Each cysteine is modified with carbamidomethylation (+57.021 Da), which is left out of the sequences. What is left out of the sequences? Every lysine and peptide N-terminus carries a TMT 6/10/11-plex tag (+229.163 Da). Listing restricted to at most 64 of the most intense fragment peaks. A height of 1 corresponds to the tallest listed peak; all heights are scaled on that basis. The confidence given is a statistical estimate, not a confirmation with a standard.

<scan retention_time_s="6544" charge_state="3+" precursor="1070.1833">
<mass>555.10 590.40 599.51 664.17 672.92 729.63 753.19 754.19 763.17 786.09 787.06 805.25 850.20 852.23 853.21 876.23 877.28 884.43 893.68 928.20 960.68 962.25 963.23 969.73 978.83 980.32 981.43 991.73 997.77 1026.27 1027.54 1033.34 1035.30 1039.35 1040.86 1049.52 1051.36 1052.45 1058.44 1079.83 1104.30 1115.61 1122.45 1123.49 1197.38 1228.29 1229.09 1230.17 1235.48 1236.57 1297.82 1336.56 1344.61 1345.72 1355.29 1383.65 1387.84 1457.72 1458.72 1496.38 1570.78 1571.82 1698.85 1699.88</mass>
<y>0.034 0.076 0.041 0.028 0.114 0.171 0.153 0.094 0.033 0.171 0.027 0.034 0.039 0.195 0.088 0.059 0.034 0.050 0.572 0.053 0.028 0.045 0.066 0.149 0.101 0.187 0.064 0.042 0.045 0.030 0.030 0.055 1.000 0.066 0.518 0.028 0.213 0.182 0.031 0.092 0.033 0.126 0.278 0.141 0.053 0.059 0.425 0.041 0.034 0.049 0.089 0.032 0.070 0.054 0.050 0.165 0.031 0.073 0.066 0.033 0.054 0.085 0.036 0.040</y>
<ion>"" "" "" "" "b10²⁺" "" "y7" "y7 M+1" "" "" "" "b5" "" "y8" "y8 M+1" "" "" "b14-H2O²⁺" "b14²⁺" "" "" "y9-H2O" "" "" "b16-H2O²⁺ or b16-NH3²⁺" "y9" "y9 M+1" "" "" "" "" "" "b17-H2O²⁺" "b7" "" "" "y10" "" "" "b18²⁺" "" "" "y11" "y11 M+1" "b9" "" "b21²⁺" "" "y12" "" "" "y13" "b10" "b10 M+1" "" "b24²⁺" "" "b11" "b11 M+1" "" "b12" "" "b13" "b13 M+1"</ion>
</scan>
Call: EEADMAYSAFLLQSSTIAAQVHDGPQEA (high)
Chemical formula: C136[13C]4H215N34[15N]O49S
Share of listed intensity explained: 64%
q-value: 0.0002
Observed mass: 3207.528 Da

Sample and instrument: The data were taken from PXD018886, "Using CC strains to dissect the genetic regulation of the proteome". Derived from Mus musculus. Liver proteomes from male and female mice of 58 Collaborative Cross inbred strains were profiled to study genetic and sex regulation of protein abundance and map protein QTLs. Samples were multiplexed in twelve TMT11plex sets with a pooled reference channel, each fractionated before LC-MS/MS. Conditions of this sample: material: liver; strain: Collaborative Cross inbred strains (mixed); mixed: 10 Collaborative Cross mice of both sexes plus pooled reference channel. Digestion: trypsin. Spectra were recorded on Orbitrap Fusion Lumos using CID fragmentation. Fragment tolerance: 0.5 m/z.